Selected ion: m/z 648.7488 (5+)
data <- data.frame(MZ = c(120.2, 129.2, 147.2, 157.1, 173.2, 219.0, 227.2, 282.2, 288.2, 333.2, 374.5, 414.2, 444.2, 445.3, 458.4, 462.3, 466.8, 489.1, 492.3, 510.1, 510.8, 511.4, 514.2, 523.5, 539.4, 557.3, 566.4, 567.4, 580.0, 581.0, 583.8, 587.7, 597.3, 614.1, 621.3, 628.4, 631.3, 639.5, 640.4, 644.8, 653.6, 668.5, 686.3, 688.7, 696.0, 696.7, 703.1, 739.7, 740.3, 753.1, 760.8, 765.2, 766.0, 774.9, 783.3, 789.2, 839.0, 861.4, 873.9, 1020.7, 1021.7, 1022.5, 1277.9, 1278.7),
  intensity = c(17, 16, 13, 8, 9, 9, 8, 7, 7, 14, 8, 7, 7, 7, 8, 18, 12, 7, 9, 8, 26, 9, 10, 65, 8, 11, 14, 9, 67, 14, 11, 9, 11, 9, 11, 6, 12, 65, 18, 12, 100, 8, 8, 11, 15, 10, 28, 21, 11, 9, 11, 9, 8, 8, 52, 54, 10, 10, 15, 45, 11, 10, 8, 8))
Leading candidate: KAIDAAGHPALLFVDGVSSIGSLPFKADEWK
Chance of being right: 99%
PTMs: none | Chemical formula: C150H231N37O43 | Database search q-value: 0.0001 | Stretches of unproven order: K1-I3, D4-P9, V14-D15, G21-L23, P24-D28
Annotation:
* 147.2 = y1
* 333.2 = y2
* 462.3 = y3
* 1020.7 = y8
* 510.8 = y8++
* 639.5 = y11++
* 696.0 = y12++
* 739.7 = y13++
* 783.3 = y14++
* 157.1 = b3++
* 861.4 = b9
* 466.8 = b10++
* 523.5 = b11++
* 580.0 = b12++
* 653.6 = b13++
* 760.8 = b15++
* 789.2 = b16++
* 129.2 = y1-H2O
* 444.2 = y3-H2O
* 631.3 = y5-NH3
* 703.1 = b14++ or b22+++
* 1277.9 = y11 or a13
* 120.2 = imm. F
* 1021.7 = y8 iso1

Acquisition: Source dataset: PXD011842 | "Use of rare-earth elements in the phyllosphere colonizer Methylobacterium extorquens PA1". The material is from Methylorubrum extorquens PA1. Digestion enzyme: trypsin. Acquisition details: instrument Orbitrap Fusion, fragmentation HCD. Fragments were measured at unit resolution, so match them within 0.5 m/z.